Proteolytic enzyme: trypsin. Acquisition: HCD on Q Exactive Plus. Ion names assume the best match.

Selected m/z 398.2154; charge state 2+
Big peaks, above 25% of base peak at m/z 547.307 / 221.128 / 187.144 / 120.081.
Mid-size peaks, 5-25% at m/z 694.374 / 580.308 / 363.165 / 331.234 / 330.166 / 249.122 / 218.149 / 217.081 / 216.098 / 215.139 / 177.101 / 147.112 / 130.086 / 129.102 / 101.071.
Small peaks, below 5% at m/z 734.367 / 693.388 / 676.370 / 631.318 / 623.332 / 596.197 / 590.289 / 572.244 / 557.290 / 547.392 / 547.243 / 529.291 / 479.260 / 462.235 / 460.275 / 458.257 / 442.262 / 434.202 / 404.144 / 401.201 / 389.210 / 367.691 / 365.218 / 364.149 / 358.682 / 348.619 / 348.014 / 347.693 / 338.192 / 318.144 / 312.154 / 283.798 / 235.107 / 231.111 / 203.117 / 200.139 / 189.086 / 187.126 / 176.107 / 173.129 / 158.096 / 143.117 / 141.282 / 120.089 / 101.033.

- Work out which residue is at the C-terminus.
  K, that is, lysine.

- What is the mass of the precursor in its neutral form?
  Result 794.416 Da; calc: (m/z − 1.00728) × 2.

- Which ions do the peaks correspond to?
  120.081 = immonium F, 129.102 = y1-H2O+, 130.086 = y1-NH3+, 147.112 = y1+, 189.086 = SE-CO internal, 200.139 = y2-H2O+, 217.081 = SE internal, 218.149 = y2+, 221.128 = a2+, 231.111 = b2-H2O+, 235.107 = FS internal, 249.122 = b2+, 312.154 = SEL-H2O internal, 318.144 = b3-H2O+, 330.166 = SEL internal, 331.234 = y3+, 347.693 = y6++, 364.149 = FSE internal, 389.210 = p-H2O++, 401.201 = SELA internal, 442.262 = y4-H2O+, 460.275 = y4+, 529.291 = y5-H2O+, 547.307 = y5+, 676.370 = y6-H2O+, 694.374 = y6+

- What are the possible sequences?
  TFSELAK (very strong)